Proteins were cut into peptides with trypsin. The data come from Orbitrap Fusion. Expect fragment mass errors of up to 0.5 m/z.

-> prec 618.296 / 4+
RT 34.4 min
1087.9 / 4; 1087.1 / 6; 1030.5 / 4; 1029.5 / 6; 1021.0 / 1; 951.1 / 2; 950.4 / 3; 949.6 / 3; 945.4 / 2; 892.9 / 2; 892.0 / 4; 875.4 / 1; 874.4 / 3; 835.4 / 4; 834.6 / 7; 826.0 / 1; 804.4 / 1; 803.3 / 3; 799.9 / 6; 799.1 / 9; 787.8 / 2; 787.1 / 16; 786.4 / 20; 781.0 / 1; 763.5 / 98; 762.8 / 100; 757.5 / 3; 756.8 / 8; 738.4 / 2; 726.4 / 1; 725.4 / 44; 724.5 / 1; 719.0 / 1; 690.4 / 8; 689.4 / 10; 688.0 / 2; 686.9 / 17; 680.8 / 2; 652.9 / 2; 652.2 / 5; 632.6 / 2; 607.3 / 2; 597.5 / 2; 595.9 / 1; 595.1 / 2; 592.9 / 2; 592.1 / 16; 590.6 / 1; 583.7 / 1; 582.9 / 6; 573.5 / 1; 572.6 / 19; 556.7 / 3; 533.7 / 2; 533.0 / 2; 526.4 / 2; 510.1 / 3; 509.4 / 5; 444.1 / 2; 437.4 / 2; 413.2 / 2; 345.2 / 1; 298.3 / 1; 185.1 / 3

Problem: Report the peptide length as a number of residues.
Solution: 21 residues in total.

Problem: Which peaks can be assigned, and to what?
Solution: 689.4 y5, 632.6 y10^2, 763.5 y12^2 +FD, 799.1 y13^2 +A, 834.6 y14^2 +A, 556.7 y14^3, 949.6 y16^2 +DD, 1029.5 y17^2 +C[+57.0215], 686.9 y17^3, 1087.1 y18^2 +D, 725.4 y18^3, 762.8 y19^3 +I, 786.4 y20^3 +A, 185.1 b2 +IA, 803.3 b7, 874.4 b8 +A, 804.4 b7 iso1, 875.4 b8 iso1

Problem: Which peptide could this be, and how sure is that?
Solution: IAIDC[+57.0215]DDAAFDFKDAIYEHLK
Probability correct: 99%
Other candidates: none found

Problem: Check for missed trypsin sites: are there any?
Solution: 1, after K13.